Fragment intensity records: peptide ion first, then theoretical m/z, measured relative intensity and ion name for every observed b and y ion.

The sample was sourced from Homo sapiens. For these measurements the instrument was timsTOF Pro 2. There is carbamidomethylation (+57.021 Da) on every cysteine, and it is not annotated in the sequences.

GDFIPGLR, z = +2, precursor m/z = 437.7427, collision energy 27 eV
320.124 Th, 55 (b3); 345.224 Th, 66 (y3); 442.277 Th, 100 (y4); 555.361 Th, 27 (y5); 702.430 Th, 53 (y6)

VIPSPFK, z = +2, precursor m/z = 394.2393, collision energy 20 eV
213.160 Th, 27 (b2); 294.181 Th, 36 (y2); 310.213 Th, 38 (b3); 391.234 Th, 37 (y3); 478.266 Th, 48 (y4); 575.319 Th, 100 (y5); 688.403 Th, 44 (y6)

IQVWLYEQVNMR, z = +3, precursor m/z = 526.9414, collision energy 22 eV
306.159 Th, 39 (y2); 341.218 Th, 45 (b3); 388.690 Th, 32 (y6²⁺); 420.202 Th, 95 (y3); 470.221 Th, 63 (y7²⁺); 519.271 Th, 77 (y4); 526.763 Th, 63 (y8²⁺); 527.298 Th, 49 (b4); 619.803 Th, 18 (y9²⁺); 640.382 Th, 55 (b5)
647.329 Th, 100 (y5); 669.337 Th, 78 (y10²⁺); 776.372 Th, 68 (y6); 803.445 Th, 59 (b6); 932.488 Th, 34 (b7); 939.435 Th, 44 (y7); 1052.519 Th, 32 (y8); 1060.546 Th, 9 (b8); 1238.599 Th, 20 (y9)

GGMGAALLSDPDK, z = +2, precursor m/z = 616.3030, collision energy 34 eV
303.112 Th, 68 (b4); 359.193 Th, 100 (y3); 374.149 Th, 53 (b5); 445.186 Th, 54 (b6); 561.251 Th, 38 (y5); 671.354 Th, 52 (b8); 674.336 Th, 67 (y6); 787.420 Th, 67 (y7); 858.457 Th, 43 (y8); 929.494 Th, 40 (y9)
986.515 Th, 28 (y10)

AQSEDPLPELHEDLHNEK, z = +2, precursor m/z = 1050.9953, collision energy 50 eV
287.135 Th, 68 (b3); 527.257 Th, 64 (y4); 531.205 Th, 36 (b5); 741.341 Th, 49 (b7); 755.368 Th, 41 (y6); 1021.470 Th, 56 (y8); 1134.554 Th, 35 (y9); 1217.580 Th, 95 (b11); 1360.649 Th, 100 (y11)

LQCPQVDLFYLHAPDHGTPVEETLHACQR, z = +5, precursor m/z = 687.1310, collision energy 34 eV
242.150 Th, 55 (b2); 336.156 Th, 73 (y5²⁺); 392.698 Th, 67 (y6²⁺); 402.181 Th, 88 (b3); 443.222 Th, 68 (y7²⁺); 463.208 Th, 27 (y3); 507.743 Th, 44 (y8²⁺); 534.245 Th, 78 (y4); 572.264 Th, 82 (y9²⁺); 621.798 Th, 50 (y10²⁺)
627.292 Th, 26 (b5); 670.325 Th, 58 (y11²⁺); 671.304 Th, 100 (y5); 720.849 Th, 30 (y12²⁺); 726.360 Th, 41 (b6); 749.359 Th, 35 (y13²⁺); 784.388 Th, 26 (y6); 817.889 Th, 38 (y14²⁺); 841.387 Th, 52 (b7); 875.402 Th, 32 (y15²⁺)
885.436 Th, 31 (y7); 923.929 Th, 40 (y16²⁺); 959.447 Th, 29 (y17²⁺); 996.475 Th, 65 (b17²⁺); 1014.479 Th, 23 (y8); 1027.977 Th, 30 (y18²⁺); 1143.521 Th, 63 (y9); 1239.585 Th, 12 (y21²⁺); 1242.590 Th, 58 (y10); 1339.642 Th, 44 (y11)

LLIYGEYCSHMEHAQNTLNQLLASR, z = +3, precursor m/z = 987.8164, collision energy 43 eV
340.259 Th, 68 (b3); 446.272 Th, 72 (y4); 503.323 Th, 76 (b4); 559.356 Th, 88 (y5); 689.387 Th, 100 (b6); 733.397 Th, 83 (y13²⁺); 914.542 Th, 10 (y8); 916.908 Th, 67 (b15²⁺); 931.968 Th, 80 (y16²⁺); 973.930 Th, 55 (b16²⁺)
975.484 Th, 53 (y17²⁺); 1015.589 Th, 39 (y9); 1137.031 Th, 33 (y19²⁺); 1202.047 Th, 66 (b20²⁺); 1230.063 Th, 95 (y21²⁺); 1236.572 Th, 37 (b10); 1258.589 Th, 69 (b21²⁺); 1311.595 Th, 64 (y22²⁺)

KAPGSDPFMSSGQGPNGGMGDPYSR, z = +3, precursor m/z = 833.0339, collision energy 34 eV
522.267 Th, 56 (y4); 637.294 Th, 75 (y5); 694.315 Th, 100 (y6); 783.834 Th, 88 (y16²⁺); 800.394 Th, 62 (b8); 808.362 Th, 84 (b17²⁺); 882.377 Th, 81 (y8); 931.434 Th, 36 (b9); 1162.520 Th, 44 (b12)

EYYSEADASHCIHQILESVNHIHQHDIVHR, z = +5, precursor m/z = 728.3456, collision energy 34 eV
293.113 Th, 51 (b2); 312.178 Th, 28 (y2); 456.177 Th, 54 (b3); 524.330 Th, 49 (y4); 543.209 Th, 28 (b4); 639.357 Th, 39 (y5); 646.342 Th, 34 (y10²⁺); 672.251 Th, 52 (b5); 703.363 Th, 67 (y11²⁺); 776.416 Th, 37 (y6)
796.414 Th, 5 (y13²⁺); 860.935 Th, 84 (y14²⁺); 904.475 Th, 100 (y7); 917.477 Th, 51 (y15²⁺); 1041.534 Th, 35 (y8); 1106.578 Th, 69 (y18²⁺)

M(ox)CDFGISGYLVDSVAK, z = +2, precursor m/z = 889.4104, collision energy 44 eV
423.100 Th, 100 (b3); 519.277 Th, 96 (y5); 570.169 Th, 16 (b4); 618.346 Th, 66 (y6); 627.190 Th, 58 (b5); 731.430 Th, 61 (y7); 740.274 Th, 39 (b6); 951.515 Th, 57 (y9); 1038.547 Th, 38 (y10); 1208.652 Th, 59 (y12)